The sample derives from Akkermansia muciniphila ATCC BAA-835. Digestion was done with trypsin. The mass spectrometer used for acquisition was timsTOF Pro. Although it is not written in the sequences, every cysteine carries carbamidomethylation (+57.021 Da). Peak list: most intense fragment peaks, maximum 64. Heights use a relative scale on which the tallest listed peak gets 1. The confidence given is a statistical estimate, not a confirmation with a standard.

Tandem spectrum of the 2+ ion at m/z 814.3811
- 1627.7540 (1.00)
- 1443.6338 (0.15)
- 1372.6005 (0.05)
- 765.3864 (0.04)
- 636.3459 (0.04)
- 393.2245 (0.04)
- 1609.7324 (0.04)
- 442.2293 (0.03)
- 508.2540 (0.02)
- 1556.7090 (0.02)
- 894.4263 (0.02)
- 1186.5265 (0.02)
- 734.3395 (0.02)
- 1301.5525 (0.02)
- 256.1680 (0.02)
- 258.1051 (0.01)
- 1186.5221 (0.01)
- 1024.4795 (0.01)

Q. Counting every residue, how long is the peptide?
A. A total of 14 residues.

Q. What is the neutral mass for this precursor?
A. That works out to 1626.748 Da: (m/z − 1.00728) × 2.

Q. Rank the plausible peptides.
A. AIAADYEEEKDFAR (99%)

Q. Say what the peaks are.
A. b(3) = 256.1680; y(3) = 393.2245; b(5) = 442.2293; y(4) = 508.2540; y(5) = 636.3459; b(7) = 734.3395; y(6) = 765.3864; y(7) = 894.4263; y(9) = 1186.5265; y(10) = 1301.5525; y(11) = 1372.6005; y(12) = 1443.6338; y(13) = 1556.7090; precursor = 1627.7540

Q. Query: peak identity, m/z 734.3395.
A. At m/z 734.3395 the ion is b(7), which denotes the first 7 residues (AIAADYE), charge 1+.

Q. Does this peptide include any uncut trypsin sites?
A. 1 missed: after K10.

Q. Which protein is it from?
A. 4-alpha-glucanotransferase (Amuc_1621, B2ULZ7), residues 187 to 200.